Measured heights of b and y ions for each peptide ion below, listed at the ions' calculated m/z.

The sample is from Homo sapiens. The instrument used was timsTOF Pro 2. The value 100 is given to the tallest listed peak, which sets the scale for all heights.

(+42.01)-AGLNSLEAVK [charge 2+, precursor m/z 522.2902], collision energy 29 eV
ion at 246.181, 21 "y2" / ion at 284.160, 35 "b3" / ion at 317.218, 21 "y3" / ion at 446.261, 37 "y4"
ion at 485.235, 24 "b5" / ion at 559.345, 50 "y5" / ion at 598.320, 23 "b6" / ion at 646.377, 46 "y6"
ion at 727.362, 20 "b7" / ion at 760.420, 100 "y7" / ion at 798.399, 40 "b8" / ion at 873.504, 16 "y8"
ion at 930.525, 29 "y9"

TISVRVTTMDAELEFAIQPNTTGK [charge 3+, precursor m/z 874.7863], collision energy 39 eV
ion at 215.139, 46 "b2" / ion at 406.230, 37 "y4" / ion at 538.790, 14 "y10^2" / ion at 588.308, 93 "b11^2"
ion at 603.312, 59 "y11^2" / ion at 617.325, 84 "y6" / ion at 652.829, 41 "b12^2" / ion at 656.409, 36 "b6"
ion at 709.371, 41 "b13^2" / ion at 724.375, 26 "y13^2" / ion at 745.384, 64 "y7" / ion at 757.457, 29 "b7"
ion at 759.894, 35 "y14^2" / ion at 773.893, 60 "b14^2" / ion at 847.427, 24 "b15^2" / ion at 858.468, 100 "y8"
ion at 858.504, 26 "b8" / ion at 882.927, 41 "y16^2" / ion at 882.945, 94 "b16^2" / ion at 929.505, 43 "y9"
ion at 989.545, 15 "b9" / ion at 1003.517, 21 "b18^2" / ion at 1052.043, 32 "b19^2" / ion at 1076.573, 35 "y10"
ion at 1104.572, 36 "b10" / ion at 1161.094, 54 "y21^2" / ion at 1175.609, 23 "b11" / ion at 1205.616, 16 "y11"
ion at 1304.651, 32 "b12" / ion at 1318.700, 27 "y12" / ion at 1546.778, 17 "b14"

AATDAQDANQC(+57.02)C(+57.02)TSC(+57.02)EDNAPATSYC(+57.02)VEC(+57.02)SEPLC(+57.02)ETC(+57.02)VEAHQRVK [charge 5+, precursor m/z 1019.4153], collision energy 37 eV
ion at 359.156, 79 "b4" / ion at 430.193, 45 "b5" / ion at 558.252, 39 "b6" / ion at 673.279, 35 "b7"
ion at 744.316, 49 "b8" / ion at 858.359, 41 "b9" / ion at 863.922, 36 "y14^2" / ion at 928.443, 60 "y15^2"
ion at 966.548, 25 "y8" / ion at 971.959, 67 "y16^2" / ion at 986.417, 35 "b10" / ion at 1051.974, 100 "y17^2"
ion at 1116.496, 62 "y18^2" / ion at 1146.448, 28 "b11" / ion at 1166.030, 42 "y19^2" / ion at 1246.045, 25 "y20^2"
ion at 1306.479, 11 "b12" / ion at 1327.577, 54 "y21^2" / ion at 1371.093, 48 "y22^2" / ion at 1407.526, 19 "b13"
ion at 1421.617, 36 "y23^2" / ion at 1494.558, 6 "b14" / ion at 1505.662, 37 "y25^2"

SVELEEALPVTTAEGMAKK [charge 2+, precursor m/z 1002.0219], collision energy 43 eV
ion at 477.285, 89 "y4" / ion at 534.307, 55 "y5" / ion at 558.277, 54 "b5" / ion at 758.357, 100 "b7"
ion at 871.441, 50 "b8" / ion at 1132.603, 81 "y11" / ion at 1245.687, 58 "y12" / ion at 1316.724, 36 "y13"

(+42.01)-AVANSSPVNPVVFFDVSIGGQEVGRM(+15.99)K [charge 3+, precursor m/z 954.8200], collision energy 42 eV
ion at 213.123, 100 "b2" / ion at 225.628, 5 "y3^2" / ion at 284.160, 61 "b3" / ion at 294.148, 56 "y2"
ion at 398.203, 77 "b4" / ion at 485.235, 59 "b5" / ion at 507.271, 42 "y4" / ion at 545.787, 63 "y10^2"
ion at 572.267, 44 "b6" / ion at 589.303, 68 "y11^2" / ion at 735.382, 25 "y6" / ion at 920.462, 40 "y8"
ion at 942.488, 76 "y17^2" / ion at 977.483, 36 "y9" / ion at 991.014, 47 "y18^2" / ion at 1048.036, 66 "y19^2"
ion at 1090.567, 28 "y10" / ion at 1146.096, 86 "y21^2" / ion at 1177.599, 19 "y11" / ion at 1177.621, 41 "b12"
ion at 1189.612, 25 "y22^2" / ion at 1233.128, 54 "y23^2" / ion at 1290.150, 27 "y24^2" / ion at 1325.668, 49 "y25^2"

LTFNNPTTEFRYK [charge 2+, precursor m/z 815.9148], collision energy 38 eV
ion at 466.277, 55 "y3" / ion at 476.250, 57 "b4" / ion at 590.293, 46 "b5" / ion at 613.346, 54 "y4"
ion at 742.388, 48 "y5" / ion at 843.436, 67 "y6" / ion at 1018.484, 34 "b9" / ion at 1041.536, 100 "y8"
ion at 1155.579, 46 "y9" / ion at 1269.622, 87 "y10" / ion at 1321.654, 40 "b11" / ion at 1416.691, 13 "y11"

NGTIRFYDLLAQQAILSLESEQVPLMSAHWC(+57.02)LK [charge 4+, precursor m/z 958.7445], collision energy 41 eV
ion at 372.187, 71 "y5^2" / ion at 540.777, 53 "b9^2" / ion at 542.305, 33 "b5" / ion at 597.319, 35 "b10^2"
ion at 606.307, 21 "y4" / ion at 632.838, 57 "b11^2" / ion at 696.867, 50 "b12^2" / ion at 743.366, 27 "y5"
ion at 760.896, 36 "b13^2" / ion at 796.415, 47 "b14^2" / ion at 843.411, 45 "y14^2" / ion at 852.436, 23 "b7"
ion at 852.957, 44 "b15^2" / ion at 901.435, 31 "y7" / ion at 907.932, 43 "y15^2" / ion at 953.015, 35 "b17^2"
ion at 964.474, 17 "y16^2" / ion at 967.463, 18 "b8" / ion at 1007.990, 40 "y17^2" / ion at 1064.532, 100 "y18^2"
ion at 1080.547, 21 "b9" / ion at 1121.074, 18 "y19^2" / ion at 1145.559, 12 "y9" / ion at 1156.593, 21 "y20^2"
ion at 1193.631, 29 "b10" / ion at 1264.668, 3 "b11" / ion at 1284.651, 42 "y22^2" / ion at 1392.727, 16 "b12"
ion at 1466.268, 3 "b26^2" / ion at 1685.814, 13 "y14"

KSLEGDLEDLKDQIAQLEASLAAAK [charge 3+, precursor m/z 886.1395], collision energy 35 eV
ion at 360.224, 21 "y4" / ion at 458.261, 27 "b4" / ion at 473.308, 25 "y5" / ion at 494.235, 26 "b9^2"
ion at 560.340, 30 "y6" / ion at 614.825, 62 "b11^2" / ion at 631.377, 62 "y7" / ion at 672.338, 100 "b12^2"
ion at 736.367, 98 "b13^2" / ion at 760.420, 56 "y8" / ion at 792.909, 52 "b14^2" / ion at 828.428, 87 "b15^2"
ion at 835.478, 58 "y16^2" / ion at 872.436, 15 "b8" / ion at 873.504, 42 "y9" / ion at 892.457, 39 "b16^2"
ion at 892.991, 23 "y17^2" / ion at 948.999, 68 "b17^2" / ion at 957.513, 29 "y18^2" / ion at 987.463, 57 "b9"
ion at 1001.563, 37 "y10" / ion at 1013.521, 47 "b18^2" / ion at 1049.039, 14 "b19^2" / ion at 1072.600, 31 "y11"
ion at 1100.079, 44 "y21^2" / ion at 1100.547, 23 "b10" / ion at 1149.097, 50 "b21^2" / ion at 1164.600, 27 "y22^2"
ion at 1184.616, 45 "b22^2" / ion at 1220.134, 46 "b23^2" / ion at 1221.142, 52 "y23^2" / ion at 1228.642, 9 "b11"
ion at 1264.658, 45 "y24^2" / ion at 1313.742, 8 "y13" / ion at 1428.769, 28 "y14"

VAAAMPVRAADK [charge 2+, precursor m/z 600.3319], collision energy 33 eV
ion at 242.150, 32 "b3" / ion at 313.187, 34 "b4" / ion at 404.214, 27 "y4" / ion at 444.228, 38 "b5"
ion at 541.280, 16 "b6" / ion at 560.315, 22 "y5" / ion at 659.383, 20 "y6" / ion at 756.436, 100 "y7"
ion at 867.487, 17 "b9" / ion at 887.477, 75 "y8" / ion at 938.524, 19 "b10" / ion at 958.514, 41 "y9"
ion at 1029.551, 35 "y10" / ion at 1053.551, 15 "b11" / ion at 1100.588, 20 "y11"

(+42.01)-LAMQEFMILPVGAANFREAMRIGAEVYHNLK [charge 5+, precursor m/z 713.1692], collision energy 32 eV
ion at 374.240, 74 "y3" / ion at 511.299, 62 "y4" / ion at 674.362, 53 "y5" / ion at 751.401, 100 "y13^2"
ion at 1216.610, 26 "b10" / ion at 1266.650, 31 "b22^2"